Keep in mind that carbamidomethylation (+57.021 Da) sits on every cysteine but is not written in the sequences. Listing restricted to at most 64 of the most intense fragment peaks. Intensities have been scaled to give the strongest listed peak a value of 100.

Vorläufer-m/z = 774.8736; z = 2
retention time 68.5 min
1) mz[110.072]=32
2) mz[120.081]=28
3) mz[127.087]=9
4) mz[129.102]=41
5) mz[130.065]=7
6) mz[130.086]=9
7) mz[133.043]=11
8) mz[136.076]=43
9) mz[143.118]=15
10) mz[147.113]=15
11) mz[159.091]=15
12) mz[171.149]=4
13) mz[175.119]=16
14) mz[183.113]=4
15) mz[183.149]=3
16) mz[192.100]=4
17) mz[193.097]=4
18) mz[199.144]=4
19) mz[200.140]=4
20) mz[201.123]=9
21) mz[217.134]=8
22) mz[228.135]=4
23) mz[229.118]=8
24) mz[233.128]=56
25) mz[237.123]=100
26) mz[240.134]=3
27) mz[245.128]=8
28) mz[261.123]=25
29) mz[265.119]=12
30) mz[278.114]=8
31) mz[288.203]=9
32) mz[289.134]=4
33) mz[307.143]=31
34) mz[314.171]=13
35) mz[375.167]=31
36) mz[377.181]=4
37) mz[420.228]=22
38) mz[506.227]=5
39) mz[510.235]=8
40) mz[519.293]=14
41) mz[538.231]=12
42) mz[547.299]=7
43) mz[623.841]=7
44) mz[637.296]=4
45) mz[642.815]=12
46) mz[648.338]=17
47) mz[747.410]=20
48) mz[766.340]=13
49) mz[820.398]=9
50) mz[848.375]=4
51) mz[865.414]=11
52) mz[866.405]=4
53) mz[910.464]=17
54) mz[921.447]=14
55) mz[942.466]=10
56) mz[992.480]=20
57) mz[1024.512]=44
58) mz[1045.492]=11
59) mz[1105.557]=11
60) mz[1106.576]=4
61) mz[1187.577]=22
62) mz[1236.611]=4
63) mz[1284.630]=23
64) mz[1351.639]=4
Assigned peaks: a2 (237.123) | internal YP-CO (233.128) | y8 (1024.512) | immonium Y (136.076) | y1-H2O (129.102) | y2 (307.143) | internal PYN (375.167) | internal YP (261.123) | y10 (1284.630) | y9 (1187.577) | y3 (420.228) | y6 (747.410) | y7 (910.464) | y5 (648.338) | y1 (147.113) | y4 (519.293) | internal PYNYVE (766.340) | internal YPYN (538.231) | b2 (265.119) | y10^2 (642.815) | immonium C(cam) (133.043) | y1-NH3 (130.086) | internal VE-CO (201.123) | internal VE (229.118) | internal YN (278.114) | internal NYVE (506.227) | internal NYV (377.181) | internal PYNYV (637.296) | y2-H2O (289.134)
Candidate: TYPYNYVEVLCK
ID confidence: secure
Close rivals: none close
Modified residues: only the fixed ones
Molecular formula: C72H105N15O21S
Mass error: -0.2 ppm
Matched intensity: 66%
Bonds covered: 10 of 11
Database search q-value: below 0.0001
Protein match: Endoglucanase (DPMN_065642, A0A9D3YWV0)
Location: 219-230
Species: Dreissena polymorpha
Precursor neutral mass: 1547.733 Da
Stretches of unproven order: T1-Y2

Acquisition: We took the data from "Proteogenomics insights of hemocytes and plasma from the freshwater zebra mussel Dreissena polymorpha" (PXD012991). Sample source (organism): Dreissena polymorpha. The protein sample was treated with trypsin for digestion. The instrument was Q Exactive.